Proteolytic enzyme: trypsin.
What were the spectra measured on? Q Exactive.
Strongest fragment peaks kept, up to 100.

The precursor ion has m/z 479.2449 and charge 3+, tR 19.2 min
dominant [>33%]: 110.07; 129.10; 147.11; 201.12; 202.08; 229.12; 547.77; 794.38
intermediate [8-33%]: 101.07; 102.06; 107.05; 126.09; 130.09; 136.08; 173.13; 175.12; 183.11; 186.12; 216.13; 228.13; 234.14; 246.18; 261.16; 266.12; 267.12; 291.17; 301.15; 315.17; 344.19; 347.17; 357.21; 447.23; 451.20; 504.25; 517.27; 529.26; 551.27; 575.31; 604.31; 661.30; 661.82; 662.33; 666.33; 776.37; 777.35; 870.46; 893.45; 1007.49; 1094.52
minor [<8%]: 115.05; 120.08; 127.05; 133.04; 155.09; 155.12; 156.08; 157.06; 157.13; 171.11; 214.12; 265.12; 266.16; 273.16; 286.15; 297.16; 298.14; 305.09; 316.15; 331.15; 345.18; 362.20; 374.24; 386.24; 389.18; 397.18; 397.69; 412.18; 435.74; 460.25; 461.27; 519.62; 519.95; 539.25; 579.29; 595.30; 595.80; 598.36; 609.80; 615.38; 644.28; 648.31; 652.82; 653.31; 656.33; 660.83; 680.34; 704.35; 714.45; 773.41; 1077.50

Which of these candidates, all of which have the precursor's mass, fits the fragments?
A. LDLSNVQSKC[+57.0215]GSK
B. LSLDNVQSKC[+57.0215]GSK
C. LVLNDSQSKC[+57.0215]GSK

A - LDLSNVQSKC[+57.0215]GSK. Matches (b and y ions) = 17 for A, 14 for B and 9 for C.

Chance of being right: 99%
Peak assignments: a2 201.12; b2 229.12; y1-H2O 129.10; y10++ 547.77; y1 147.11; y7 794.38; int(SN) 202.08; y12++ isotope 662.33; y6 666.33; y1-NH3 130.09; y11++ 604.31; y7-NH3 777.35; y4 451.20; y12++ 661.82; y8 893.45; int(VQ) 228.13; y9++ 504.25; int(NV-CO) 186.12; immonium Q 101.07; y2 234.14; y3 291.17; y9 1007.49; y10 1094.52; y2-H2O 216.13; y8++ 447.23; int(SNV) 301.15; int(QSK) 344.19; int(LSN) 315.17; y7-H2O 776.37; immonium C(cam) 133.04; y5 579.29; y7-NH3++ 389.18; y10-NH3++ 539.25; y10-NH3 1077.50; int(DLS) 316.15; y12-NH3++ 653.31; y11-NH3++ 595.80; int(NV) 214.12; int(LSN-H2O) 297.16; y12-H2O++ 652.82; y7++ 397.69; y3-H2O 273.16; int(C[+57.0215]GS) 305.09; int(DLS-H2O) 298.14; y6-H2O 648.31; y11-H2O++ 595.30